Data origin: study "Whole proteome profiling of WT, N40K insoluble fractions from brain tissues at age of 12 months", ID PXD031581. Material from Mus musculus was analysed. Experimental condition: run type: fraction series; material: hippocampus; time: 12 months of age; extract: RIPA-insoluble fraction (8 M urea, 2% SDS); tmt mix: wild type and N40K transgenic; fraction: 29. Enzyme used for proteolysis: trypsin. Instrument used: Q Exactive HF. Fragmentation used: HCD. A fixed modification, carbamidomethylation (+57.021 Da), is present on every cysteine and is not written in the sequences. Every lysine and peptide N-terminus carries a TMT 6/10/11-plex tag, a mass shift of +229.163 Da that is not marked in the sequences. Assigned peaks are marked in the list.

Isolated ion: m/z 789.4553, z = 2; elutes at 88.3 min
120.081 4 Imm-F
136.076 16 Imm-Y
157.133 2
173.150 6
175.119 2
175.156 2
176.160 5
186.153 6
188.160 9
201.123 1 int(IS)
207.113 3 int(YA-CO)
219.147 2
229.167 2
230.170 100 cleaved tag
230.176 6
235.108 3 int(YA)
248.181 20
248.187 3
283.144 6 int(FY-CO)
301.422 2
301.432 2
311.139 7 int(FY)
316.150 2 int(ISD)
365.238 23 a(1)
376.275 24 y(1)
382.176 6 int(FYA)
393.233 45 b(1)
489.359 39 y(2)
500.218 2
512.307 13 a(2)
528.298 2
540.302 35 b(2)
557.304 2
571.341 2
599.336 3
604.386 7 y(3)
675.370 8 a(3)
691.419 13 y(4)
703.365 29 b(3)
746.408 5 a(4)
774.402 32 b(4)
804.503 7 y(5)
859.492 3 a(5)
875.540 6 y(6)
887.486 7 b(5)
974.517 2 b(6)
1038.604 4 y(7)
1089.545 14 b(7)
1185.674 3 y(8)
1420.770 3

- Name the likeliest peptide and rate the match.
  YFYAISDIK
Match probability: 99%

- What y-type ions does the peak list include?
  y1, y2, y3, y4, y5, y6, y7 and y8.

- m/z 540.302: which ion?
  m/z 540.302: b(2), the first 2 residues (YF), charge 1+.